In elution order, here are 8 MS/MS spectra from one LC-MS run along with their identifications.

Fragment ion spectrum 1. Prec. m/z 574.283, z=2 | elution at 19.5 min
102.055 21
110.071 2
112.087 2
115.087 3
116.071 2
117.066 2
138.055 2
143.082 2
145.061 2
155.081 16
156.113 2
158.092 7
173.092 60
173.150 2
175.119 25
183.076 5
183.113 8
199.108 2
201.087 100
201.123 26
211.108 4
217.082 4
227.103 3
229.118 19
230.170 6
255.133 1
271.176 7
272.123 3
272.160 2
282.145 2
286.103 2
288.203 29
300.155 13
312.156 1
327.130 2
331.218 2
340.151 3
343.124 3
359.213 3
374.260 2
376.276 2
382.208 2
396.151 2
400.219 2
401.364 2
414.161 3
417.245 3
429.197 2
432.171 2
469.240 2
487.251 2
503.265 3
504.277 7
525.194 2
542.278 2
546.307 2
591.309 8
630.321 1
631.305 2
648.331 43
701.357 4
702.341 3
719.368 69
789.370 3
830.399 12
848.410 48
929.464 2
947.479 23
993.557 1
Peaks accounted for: 175.119 y(1) +R, 288.203 y(2) +L, 417.245 y(3) +E, 504.277 y(4) +S, 591.309 y(5) +S, 648.331 y(6) +G, 719.368 y(7) +A, 848.410 y(8) +E, 947.479 y(9) +V, 201.087 b(2) +AE, 300.155 b(3) +V, 429.197 b(4) +E, 158.092 y(1)-NH3, 271.176 y(2)-NH3, 400.219 y(3)-NH3, 487.251 y(4)-NH3, 630.321 y(6)-H2O, 631.305 y(6)-NH3, 701.357 y(7)-H2O, 702.341 y(7)-NH3, 830.399 y(8)-H2O, 929.464 y(9)-H2O, 183.076 b(2)-H2O, 282.145 b(3)-H2O, 173.092 a(2), 272.160 a(3), 117.066 internal GS-CO, 145.061 internal GS, 201.123 internal EV-CO, 211.108 internal EV-H2O, 217.082 internal SE, 229.118 internal EV, 102.055 imm E, 112.087 imm R-NH3
Sequence: AEVEAGSSELR (confident)
Mods: none; Elemental formula: C46H78N14O20; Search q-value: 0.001; Organism: Rattus norvegicus

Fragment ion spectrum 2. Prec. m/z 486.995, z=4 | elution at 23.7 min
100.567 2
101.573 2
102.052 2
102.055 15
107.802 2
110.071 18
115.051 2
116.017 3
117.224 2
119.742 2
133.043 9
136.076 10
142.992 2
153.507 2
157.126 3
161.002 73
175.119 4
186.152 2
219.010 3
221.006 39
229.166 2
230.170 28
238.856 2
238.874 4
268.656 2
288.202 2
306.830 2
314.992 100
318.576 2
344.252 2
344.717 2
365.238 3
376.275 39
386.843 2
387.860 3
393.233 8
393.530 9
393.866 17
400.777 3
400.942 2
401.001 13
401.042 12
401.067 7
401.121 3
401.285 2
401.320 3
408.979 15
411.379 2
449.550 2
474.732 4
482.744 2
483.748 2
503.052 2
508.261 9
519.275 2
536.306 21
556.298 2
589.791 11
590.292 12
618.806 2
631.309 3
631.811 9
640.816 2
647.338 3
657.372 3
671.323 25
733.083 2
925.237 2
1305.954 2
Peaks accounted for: 376.275 y(1) +K[TMT6plex], 536.306 y(2) +C[Carbamidomethyl], 268.656 y(2)++, 393.233 b(1) +[TMT6plex]-Y, 556.298 b(2) +Y, 671.323 b(3) +D, 482.744 b(5)++ +HR, 589.791 b(7)++ +VD, 393.530 b(7)+++, 519.275 y(2)-NH3, 647.338 y(3)-H2O, 631.309 b(8)-H2O++, 365.238 a(1), 508.261 internal DHRV, 102.055 imm E, 110.071 imm H, 133.043 imm C(cam), 136.076 imm Y, 230.170 cleaved tag, 393.866 b(7)+++ isotope, 590.292 b(7)++ isotope, 631.811 b(8)-H2O++ isotope
Sequence: [TMT6plex]-YYDHRVDTEC[Carbamidomethyl]K[TMT6plex] at M+1 (probable)
Mods: a TMT 6/10/11-plex tag on the N-terminus, carbamidomethylation on C10 and a TMT 6/10/11-plex tag on K11; Elemental formula: C79[13C]8H132N20[15N]2O26S; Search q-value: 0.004

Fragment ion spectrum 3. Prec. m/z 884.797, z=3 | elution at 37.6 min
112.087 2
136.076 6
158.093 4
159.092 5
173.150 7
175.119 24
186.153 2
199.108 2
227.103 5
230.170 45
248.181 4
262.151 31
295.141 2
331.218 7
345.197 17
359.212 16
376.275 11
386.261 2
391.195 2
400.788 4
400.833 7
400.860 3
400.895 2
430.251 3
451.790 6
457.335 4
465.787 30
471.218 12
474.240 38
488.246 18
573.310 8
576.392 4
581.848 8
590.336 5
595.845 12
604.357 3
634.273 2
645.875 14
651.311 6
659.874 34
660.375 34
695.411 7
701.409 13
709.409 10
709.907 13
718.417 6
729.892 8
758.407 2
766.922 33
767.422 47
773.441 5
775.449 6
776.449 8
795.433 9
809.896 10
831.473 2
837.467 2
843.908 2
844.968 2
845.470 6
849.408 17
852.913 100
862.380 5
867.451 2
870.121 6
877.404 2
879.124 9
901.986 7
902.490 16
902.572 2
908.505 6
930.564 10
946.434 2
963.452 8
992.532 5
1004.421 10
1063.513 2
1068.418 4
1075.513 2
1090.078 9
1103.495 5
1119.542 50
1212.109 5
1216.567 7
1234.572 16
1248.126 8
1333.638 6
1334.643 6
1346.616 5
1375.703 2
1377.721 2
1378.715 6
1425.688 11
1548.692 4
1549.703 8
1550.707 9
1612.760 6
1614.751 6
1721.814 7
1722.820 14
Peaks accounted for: 175.119 y(1) +R, 262.151 y(2) +S, 391.195 y(3) +E, 488.246 y(4) +P, 651.311 y(5) +Y, 849.408 y(7) +PT, 963.452 y(8) +N, 1119.542 y(10) +GV, 1234.572 y(11) +N[Deamidated], 1333.638 y(12) +V, 1721.814 y(15) +PYQ, 359.212 b(1) +[TMT6plex]-E, 474.240 b(2) +D, 573.310 b(3) +V, 930.564 b(4) +K[TMT6plex], 465.787 b(4)++, 595.845 b(6)++ +PY, 659.874 b(7)++ +Q, 709.409 b(8)++ +V, 766.922 b(9)++ +N[Deamidated], 795.433 b(10)++ +G, 844.968 b(11)++ +V, 901.986 b(12)++ +N, 158.093 y(1)-NH3, 471.218 y(4)-NH3, 946.434 y(8)-NH3, 1216.567 y(11)-H2O, 758.407 b(9)-NH3++, 992.532 b(14)-NH3++, 331.218 a(1), 902.572 a(4), 199.108 internal PT, 227.103 internal PE, 457.335 internal VK[TMT6plex], 112.087 imm R-NH3, 136.076 imm Y, 230.170 cleaved tag, 660.375 b(7)++ isotope, 709.907 b(8)++ isotope, 767.422 b(9)++ isotope, 845.470 b(11)++ isotope, 902.490 b(12)++ isotope, 1334.643 y(12) isotope, 1722.820 y(15) isotope
Sequence: [TMT6plex]-EDVK[TMT6plex]PYQVN[Deamidated]GVNPTYPESR at M+1 (probable)
Mods: a TMT 6/10/11-plex tag on the N-terminus, a TMT 6/10/11-plex tag on K4 and deamidation on N9; Elemental formula: C112[13C]8H185N27[15N]2O38; Organism: Rattus norvegicus

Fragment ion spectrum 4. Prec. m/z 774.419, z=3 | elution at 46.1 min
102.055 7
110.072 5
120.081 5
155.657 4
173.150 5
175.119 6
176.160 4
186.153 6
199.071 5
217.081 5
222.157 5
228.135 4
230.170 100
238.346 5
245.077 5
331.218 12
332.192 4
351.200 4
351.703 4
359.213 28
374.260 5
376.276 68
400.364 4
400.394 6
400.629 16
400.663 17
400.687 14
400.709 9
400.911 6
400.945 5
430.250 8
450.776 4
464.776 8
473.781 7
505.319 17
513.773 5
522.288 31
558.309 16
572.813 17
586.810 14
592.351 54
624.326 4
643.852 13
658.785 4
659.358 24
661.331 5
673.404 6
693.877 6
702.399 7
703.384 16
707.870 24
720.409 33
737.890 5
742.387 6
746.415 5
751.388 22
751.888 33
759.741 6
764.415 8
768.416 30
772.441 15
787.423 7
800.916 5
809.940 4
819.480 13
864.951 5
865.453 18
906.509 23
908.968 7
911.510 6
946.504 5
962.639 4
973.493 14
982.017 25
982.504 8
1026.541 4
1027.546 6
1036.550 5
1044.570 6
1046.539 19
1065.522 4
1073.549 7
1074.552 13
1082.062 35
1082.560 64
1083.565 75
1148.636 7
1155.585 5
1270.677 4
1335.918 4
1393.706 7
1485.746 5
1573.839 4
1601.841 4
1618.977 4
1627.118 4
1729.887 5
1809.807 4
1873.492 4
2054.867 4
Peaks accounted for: 376.276 y(1) +K[TMT6plex], 505.319 y(2) +E, 592.351 y(3) +S, 720.409 y(4) +Q, 819.480 y(5) +V, 906.509 y(6) +S, 1148.636 y(8) +LE, 359.213 b(1) +[TMT6plex]-E, 430.250 b(2) +A, 558.309 b(3) +Q, 659.358 b(4) +T, 772.441 b(5) +L, 464.776 b(6)++ +R, 522.288 b(7)++ +D, 586.810 b(8)++ +E, 707.870 b(10)++ +LE, 751.388 b(11)++ +S, 800.916 b(12)++ +V, 864.951 b(13)++ +Q, 702.399 y(4)-H2O, 703.384 y(4)-NH3, 351.703 y(4)-H2O++, 911.510 b(6)-NH3, 1026.541 b(7)-NH3, 513.773 b(7)-NH3++, 1155.585 b(8)-NH3, 742.387 b(11)-H2O++, 331.218 a(1), 768.416 prec-NH3+++, 199.071 internal ES-H2O, 217.081 internal ES, 228.135 internal VQ, 245.077 internal DE, 102.055 imm E, 230.170 cleaved tag, 751.888 b(11)++ isotope, 865.453 b(13)++ isotope, 1027.546 b(7)-NH3 isotope
Sequence: [TMT6plex]-EAQTLRDELESVQSEK[TMT6plex] at M+1 (confident)
Mods: a TMT 6/10/11-plex tag on the N-terminus and a TMT 6/10/11-plex tag on K16; Elemental formula: C92[13C]8H168N24[15N]2O36; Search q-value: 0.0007; Organism: Rattus norvegicus

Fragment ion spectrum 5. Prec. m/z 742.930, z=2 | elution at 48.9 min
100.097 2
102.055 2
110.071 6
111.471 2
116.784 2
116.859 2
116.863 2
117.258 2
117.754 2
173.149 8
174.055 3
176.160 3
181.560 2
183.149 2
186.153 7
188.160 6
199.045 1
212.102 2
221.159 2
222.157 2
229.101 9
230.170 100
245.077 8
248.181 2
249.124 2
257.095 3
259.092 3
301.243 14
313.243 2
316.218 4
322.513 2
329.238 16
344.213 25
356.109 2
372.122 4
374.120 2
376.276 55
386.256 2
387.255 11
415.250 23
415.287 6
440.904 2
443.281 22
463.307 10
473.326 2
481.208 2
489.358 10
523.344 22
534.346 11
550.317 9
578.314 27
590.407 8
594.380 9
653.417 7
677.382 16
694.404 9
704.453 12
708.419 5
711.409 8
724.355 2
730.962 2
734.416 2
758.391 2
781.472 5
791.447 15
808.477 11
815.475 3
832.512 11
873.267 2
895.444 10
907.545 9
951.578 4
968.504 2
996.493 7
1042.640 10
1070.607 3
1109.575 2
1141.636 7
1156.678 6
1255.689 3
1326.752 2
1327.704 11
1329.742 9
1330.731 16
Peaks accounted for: 376.276 y(1) +K[TMT6plex], 489.358 y(2) +L, 590.407 y(3) +T, 808.477 y(4) +W[Dioxidation], 907.545 y(5) +V, 1070.607 y(6) +Y, 1141.636 y(7) +A, 344.213 b(1) +[TMT6plex]-N, 415.250 b(2) +A, 578.314 b(3) +Y, 677.382 b(4) +V, 895.444 b(5) +W[Dioxidation], 996.493 b(6) +T, 1109.575 b(7) +L, 791.447 y(4)-NH3, 316.218 a(1), 387.255 a(2), 550.317 a(3), 968.504 a(6), 734.416 prec-NH3++, 481.208 internal YVW[Dioxidation], 230.170 cleaved tag
Sequence: [TMT6plex]-NAYVW[Dioxidation]TLK[TMT6plex] (probable)
Mods: a TMT 6/10/11-plex tag on the N-terminus, dioxidation on W5 and a TMT 6/10/11-plex tag on K8; Elemental formula: C64[13C]8H111N13[15N]2O18; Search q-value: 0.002; Organism: Rattus norvegicus

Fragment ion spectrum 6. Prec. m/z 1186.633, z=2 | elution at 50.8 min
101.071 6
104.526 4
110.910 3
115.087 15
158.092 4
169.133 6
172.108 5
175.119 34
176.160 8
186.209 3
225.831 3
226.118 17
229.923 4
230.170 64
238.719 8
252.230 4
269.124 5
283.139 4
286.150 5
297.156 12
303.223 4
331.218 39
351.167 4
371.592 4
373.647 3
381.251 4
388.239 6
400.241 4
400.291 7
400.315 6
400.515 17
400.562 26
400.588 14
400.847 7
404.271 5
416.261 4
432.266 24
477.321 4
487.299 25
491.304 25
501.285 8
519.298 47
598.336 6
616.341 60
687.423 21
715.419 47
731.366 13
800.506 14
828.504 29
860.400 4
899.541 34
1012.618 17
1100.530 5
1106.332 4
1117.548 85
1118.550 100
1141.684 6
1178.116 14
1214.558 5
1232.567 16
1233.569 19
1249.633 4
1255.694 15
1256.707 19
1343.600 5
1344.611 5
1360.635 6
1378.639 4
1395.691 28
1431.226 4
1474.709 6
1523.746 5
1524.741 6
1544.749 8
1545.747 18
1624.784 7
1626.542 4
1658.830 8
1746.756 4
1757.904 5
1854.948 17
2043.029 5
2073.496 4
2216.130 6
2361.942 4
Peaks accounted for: 175.119 y(1) +R, 416.261 y(3) +LQ, 487.299 y(4) +A, 731.366 y(6) +DE, 1117.548 y(10), 1232.567 y(11) +N[Deamidated], 1360.635 y(12) +Q, 1544.749 y(14) +AL, 331.218 b(1) +[TMT6plex]-T, 432.266 b(2) +T, 519.298 b(3) +S, 715.419 b(5) +PV, 828.504 b(6) +I, 899.541 b(7) +A, 1012.618 b(8) +L, 158.092 y(1)-NH3, 286.150 y(2)-NH3, 1100.530 y(10)-NH3, 1214.558 y(11)-H2O, 1343.600 y(12)-NH3, 501.285 b(3)-H2O, 598.336 b(4)-H2O, 303.223 a(1), 404.271 a(2), 491.304 a(3), 687.423 a(5), 800.506 a(6), 1178.116 prec-NH3++, 381.251 internal PVIA, 101.071 imm Q, 230.170 cleaved tag, 1118.550 y(10) isotope, 1233.569 y(11) isotope, 1344.611 y(12)-NH3 isotope
Sequence: [TMT6plex]-TTSPVIALQN[Deamidated]GLSEDEALQR (confident)
Mods: a TMT 6/10/11-plex tag on the N-terminus and deamidation on N10; Elemental formula: C98[13C]4H171N26[15N]O37; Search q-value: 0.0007; Organism: Rattus norvegicus

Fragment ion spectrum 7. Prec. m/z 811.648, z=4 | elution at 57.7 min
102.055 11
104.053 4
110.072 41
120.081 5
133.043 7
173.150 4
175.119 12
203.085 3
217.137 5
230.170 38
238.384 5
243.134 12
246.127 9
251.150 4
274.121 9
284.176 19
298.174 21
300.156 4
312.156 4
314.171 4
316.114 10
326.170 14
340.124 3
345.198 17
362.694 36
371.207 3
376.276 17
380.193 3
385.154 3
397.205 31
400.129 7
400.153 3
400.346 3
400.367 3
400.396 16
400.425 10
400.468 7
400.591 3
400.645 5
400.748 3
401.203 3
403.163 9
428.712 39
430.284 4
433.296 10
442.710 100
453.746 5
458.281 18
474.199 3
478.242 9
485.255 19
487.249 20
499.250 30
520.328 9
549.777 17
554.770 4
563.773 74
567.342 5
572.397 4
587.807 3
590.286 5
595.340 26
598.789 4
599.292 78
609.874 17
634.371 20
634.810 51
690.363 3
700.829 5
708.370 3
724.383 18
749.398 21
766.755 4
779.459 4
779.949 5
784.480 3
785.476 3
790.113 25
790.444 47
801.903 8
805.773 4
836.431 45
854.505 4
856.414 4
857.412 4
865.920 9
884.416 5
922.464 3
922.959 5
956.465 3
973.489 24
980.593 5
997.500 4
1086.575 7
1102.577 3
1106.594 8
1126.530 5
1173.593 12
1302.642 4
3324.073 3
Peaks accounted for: 376.276 y(1) +K[TMT6plex], 433.296 y(2) +G, 520.328 y(3) +S, 634.371 y(4) +N, 749.398 y(5) +D, 836.431 y(6) +S, 973.489 y(7) +H, 487.249 y(7)++, 1086.575 y(8) +L, 1302.642 y(10) +ES, 708.370 y(11)++ +I, 865.920 y(14)++ +EGE, 922.464 y(15)++ +I, 345.198 b(1) +[TMT6plex]-D, 458.281 b(2) +L, 595.340 b(3) +H, 298.174 b(3)++, 724.383 b(4) +E, 362.694 b(4)++, 884.416 b(5) +C[Carbamidomethyl], 442.710 b(5)++, 997.500 b(6) +L, 499.250 b(6)++, 1126.530 b(7) +E, 563.773 b(7)++, 599.292 b(8)++ +A, 634.810 b(9)++ +A, 956.465 y(7)-NH3, 478.242 y(7)-H2O++, 857.412 y(14)-NH3++, 554.770 b(7)-H2O++, 590.286 b(8)-H2O++, 430.284 a(2), 567.342 a(3), 856.414 a(5), 203.085 internal AM, 243.134 internal LE, 246.127 internal C[Carbamidomethyl]L-CO, 251.150 internal LH, 274.121 internal C[Carbamidomethyl]L, 300.156 internal IEG, 314.171 internal LEA, 316.114 internal EGE, 340.124 internal HSD, 380.193 internal LHE, 385.154 internal EC[Carbamidomethyl]L-H2O, 403.163 internal EC[Carbamidomethyl]L, 474.199 internal C[Carbamidomethyl]LEA, 102.055 imm E, 104.053 imm M, 110.072 imm H, 133.043 imm C(cam), 230.170 cleaved tag, 922.959 y(15)++ isotope
Sequence: [TMT6plex]-DLHEC[Carbamidomethyl]LEAAMIEGEIESLHSDNSGK[TMT6plex] at M+1 (confident)
Mods: a TMT 6/10/11-plex tag on the N-terminus, carbamidomethylation on C5 and a TMT 6/10/11-plex tag on K25; Elemental formula: C130[13C]8H222N34[15N]2O49S2; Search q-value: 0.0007; Organism: Rattus norvegicus

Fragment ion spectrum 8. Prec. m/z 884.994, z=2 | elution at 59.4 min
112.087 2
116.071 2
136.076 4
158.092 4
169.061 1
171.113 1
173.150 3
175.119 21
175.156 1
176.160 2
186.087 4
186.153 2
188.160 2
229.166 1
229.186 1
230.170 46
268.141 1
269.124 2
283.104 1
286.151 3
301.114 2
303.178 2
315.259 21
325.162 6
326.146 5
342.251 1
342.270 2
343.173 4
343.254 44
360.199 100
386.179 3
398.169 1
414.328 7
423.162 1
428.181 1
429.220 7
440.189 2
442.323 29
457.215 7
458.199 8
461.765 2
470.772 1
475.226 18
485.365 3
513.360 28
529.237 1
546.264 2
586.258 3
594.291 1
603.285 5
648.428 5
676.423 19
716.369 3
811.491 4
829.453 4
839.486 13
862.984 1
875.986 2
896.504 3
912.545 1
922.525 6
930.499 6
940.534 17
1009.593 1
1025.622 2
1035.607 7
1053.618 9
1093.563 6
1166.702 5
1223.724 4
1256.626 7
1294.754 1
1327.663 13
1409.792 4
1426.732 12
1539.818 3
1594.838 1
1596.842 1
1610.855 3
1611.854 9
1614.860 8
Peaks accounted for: 175.119 y(1) +R, 303.178 y(2) +Q, 360.199 y(3) +G, 475.226 y(4) +N[Deamidated], 546.264 y(5) +A, 603.285 y(6) +G, 716.369 y(7) +I, 829.453 y(8) +L, 930.499 y(9) +T, 1093.563 y(10) +Y, 1256.626 y(11) +Y, 1327.663 y(12) +A, 1426.732 y(13) +V, 343.254 b(1) +[TMT6plex]-L, 442.323 b(2) +V, 513.360 b(3) +A, 676.423 b(4) +Y, 839.486 b(5) +Y, 940.534 b(6) +T, 1053.618 b(7) +L, 1166.702 b(8) +I, 1223.724 b(9) +G, 1294.754 b(10) +A, 1409.792 b(11) +N[Deamidated], 158.092 y(1)-NH3, 286.151 y(2)-NH3, 343.173 y(3)-NH3, 457.215 y(4)-H2O, 458.199 y(4)-NH3, 529.237 y(5)-NH3, 586.258 y(6)-NH3, 922.525 b(6)-H2O, 1035.607 b(7)-H2O, 315.259 a(1), 414.328 a(2), 485.365 a(3), 648.428 a(4), 811.491 a(5), 912.545 a(6), 1025.622 a(7), 875.986 prec-H2O++, 171.113 internal VA, 186.087 internal GQ, 301.114 internal N[Deamidated]GQ, 398.169 internal AYY, 428.181 internal YYT, 112.087 imm R-NH3, 136.076 imm Y, 230.170 cleaved tag
Sequence: [TMT6plex]-LVAYYTLIGAN[Deamidated]GQR (confident)
Mods: a TMT 6/10/11-plex tag on the N-terminus and deamidation on N11; Elemental formula: C78[13C]4H130N19[15N]O23; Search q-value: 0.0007; Organism: Rattus norvegicus

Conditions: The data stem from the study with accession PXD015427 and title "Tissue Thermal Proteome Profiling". Organism(s): Rattus norvegicus. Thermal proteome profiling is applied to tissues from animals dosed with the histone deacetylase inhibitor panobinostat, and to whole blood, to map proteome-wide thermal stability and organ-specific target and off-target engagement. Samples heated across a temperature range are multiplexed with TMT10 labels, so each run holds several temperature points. The enzyme used for digestion was trypsin. These are HCD spectra acquired on Q Exactive.